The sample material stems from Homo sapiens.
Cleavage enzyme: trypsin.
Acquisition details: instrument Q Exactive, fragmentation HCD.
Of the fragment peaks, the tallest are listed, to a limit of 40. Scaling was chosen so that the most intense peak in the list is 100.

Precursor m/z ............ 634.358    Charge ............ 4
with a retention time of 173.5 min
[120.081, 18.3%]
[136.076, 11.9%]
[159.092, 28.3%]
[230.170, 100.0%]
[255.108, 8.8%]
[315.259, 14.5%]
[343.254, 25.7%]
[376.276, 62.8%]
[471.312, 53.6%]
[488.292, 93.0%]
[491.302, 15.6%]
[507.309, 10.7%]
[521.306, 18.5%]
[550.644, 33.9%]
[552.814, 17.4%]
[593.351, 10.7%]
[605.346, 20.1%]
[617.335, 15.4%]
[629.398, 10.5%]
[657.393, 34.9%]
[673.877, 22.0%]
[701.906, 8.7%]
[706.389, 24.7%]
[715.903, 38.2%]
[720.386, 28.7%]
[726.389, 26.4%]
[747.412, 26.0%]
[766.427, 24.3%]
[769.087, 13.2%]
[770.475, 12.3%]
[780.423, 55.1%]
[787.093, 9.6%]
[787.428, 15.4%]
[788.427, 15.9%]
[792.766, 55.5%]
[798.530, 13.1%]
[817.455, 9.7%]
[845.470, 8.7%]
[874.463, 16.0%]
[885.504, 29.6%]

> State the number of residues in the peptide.
16 residues.

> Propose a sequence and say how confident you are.
[+229.1629]-IQWIDRFIEELRTNDK[+229.1629]
Estimated confidence: 99%

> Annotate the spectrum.
whole tag: 230.170
y6(2+): 488.292
y1: 376.276
b10(2+): 780.423
b2: 471.312
b9(2+): 715.903
b3: 657.393
y11(3+): 550.644
b5: 885.504
b15(3+): 720.386
immonium W: 159.092
y10(2+): 747.412
b1: 343.254
y4: 706.389
y9(2+): 673.877
y3: 605.346
b6(2+): 521.306
immonium F: 120.081
y7(2+): 552.814
y12-NH3(2+): 874.463
y2: 491.302
y8(2+): 617.335
a1: 315.259
b4: 770.475
a3: 629.398
y5-NH3: 845.470

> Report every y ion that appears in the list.
y1, y2, y3, y4, y6, y7, y8, y9, y10 and y11.